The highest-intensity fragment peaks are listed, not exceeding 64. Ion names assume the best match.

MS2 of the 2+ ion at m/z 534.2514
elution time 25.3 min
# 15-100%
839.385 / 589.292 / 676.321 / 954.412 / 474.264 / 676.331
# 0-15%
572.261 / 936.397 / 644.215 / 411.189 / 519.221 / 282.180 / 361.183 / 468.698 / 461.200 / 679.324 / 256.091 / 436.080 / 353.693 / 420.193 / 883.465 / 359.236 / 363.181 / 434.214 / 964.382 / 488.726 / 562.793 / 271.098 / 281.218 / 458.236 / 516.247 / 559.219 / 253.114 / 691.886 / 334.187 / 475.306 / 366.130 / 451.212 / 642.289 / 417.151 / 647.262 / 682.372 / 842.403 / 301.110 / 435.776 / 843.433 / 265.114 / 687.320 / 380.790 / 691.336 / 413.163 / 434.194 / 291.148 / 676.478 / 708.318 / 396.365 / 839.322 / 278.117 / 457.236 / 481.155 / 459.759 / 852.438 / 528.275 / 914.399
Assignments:
361.183 y3
474.264 y4
589.292 y5
676.321 y6
839.385 y7
420.193 y7^2+
954.412 y8
457.236 y4-NH3
572.261 y5-NH3
411.189 y7-H2O^2+
936.397 y8-H2O
461.200 b4-H2O
366.130 int. DYS
481.155 int. DYSD
Top candidate: LDYSDIADR
Posterior probability: 99%
Modified residues: none; Theoretical neutral mass: 1066.4931 Da; Cleavages seen: 6 of 8; Protein: Cytochrome cbb3 oxidase, cytochrome c subunit ccoO (ccoO, A0A0H3C6N3); Position in protein: 151-159; Stretches of unproven order: A7-R9

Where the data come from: The sample comes from Caulobacter vibrioides NA1000. Recorded for this sample: strain: NA1000; medium: PYE. Digestion enzyme: trypsin. MS instrument: timsTOF Pro.